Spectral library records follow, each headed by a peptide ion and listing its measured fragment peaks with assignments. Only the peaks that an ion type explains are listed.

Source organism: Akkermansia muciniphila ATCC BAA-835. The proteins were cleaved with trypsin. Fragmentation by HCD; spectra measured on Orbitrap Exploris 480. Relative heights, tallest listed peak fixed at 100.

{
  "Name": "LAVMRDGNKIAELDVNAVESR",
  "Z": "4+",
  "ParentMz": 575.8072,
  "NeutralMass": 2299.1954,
  "peakList": [[157.134, 17, "a2"], [158.093, 11, "y1-NH3"], [175.119, 10, "y1"], [185.128, 23, "b2"], [186.088, 9, "int. NA"], [187.109, 14, "int. DV-CO"], [201.087, 8, "int. AE"], [215.103, 5, "int. DV"], [245.634, 7, "y4 2+"], [262.151, 39, "y2"], [284.198, 6, "b3"], [314.171, 5, "int. IAE"], [373.183, 10, "y3-H2O"], [391.194, 95, "y3"], [429.198, 5, "int. AELD"], [490.262, 74, "y4"], [493.268, 8, "b9 2+"], [540.800, 6, "b10-H2O 2+"], [549.806, 9, "b10 2+"], [561.299, 58, "y5"], [571.341, 7, "b5"], [585.324, 7, "b11 2+"], [649.848, 14, "b12 2+"], [658.316, 15, "y6-NH3"], [675.342, 54, "y6"], [706.383, 10, "b13 2+"], [754.906, 7, "b14-H2O 2+"], [755.394, 8, "b14-NH3 2+"], [757.395, 10, "y7-NH3"], [763.905, 100, "b14 2+"], [774.407, 7, "y7"], [813.438, 11, "b15 2+"], [813.938, 13, "b15 2+ isotope"], [857.425, 10, "b8"], [870.466, 14, "b16 2+"], [872.411, 7, "y8-NH3"], [985.521, 13, "b9"], [1098.606, 8, "b10"]]
}
Certainty: 99%

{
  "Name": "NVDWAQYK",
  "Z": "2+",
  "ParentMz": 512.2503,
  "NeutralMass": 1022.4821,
  "peakList": [[101.071, 4, "imm Q"], [129.102, 12, "y1-H2O"], [130.086, 3, "y1-NH3"], [136.076, 3, "imm Y"], [147.113, 7, "y1"], [159.092, 6, "imm W"], [186.124, 100, "a2"], [197.092, 3, "b2-NH3"], [200.103, 3, "int. AQ"], [214.119, 18, "b2"], [274.119, 6, "int. DW-CO"], [292.165, 2, "y2-H2O"], [302.114, 13, "int. DW"], [310.176, 16, "y2"], [312.120, 3, "b3-NH3"], [329.145, 4, "b3"], [339.666, 1, "y5-NH3 2+"], [373.151, 10, "int. DWA"], [386.182, 4, "int. WAQ"], [420.224, 7, "y3-H2O"], [421.208, 10, "y3-NH3"], [438.235, 10, "y3"], [501.209, 8, "int. DWAQ"], [503.734, 2, "parent-NH3 2+"], [509.272, 23, "y4"], [695.351, 30, "y5"], [792.372, 3, "y6-H2O"], [793.349, 4, "y6-NH3"], [810.378, 79, "y6"], [909.448, 4, "y7"]]
}
Certainty: 99%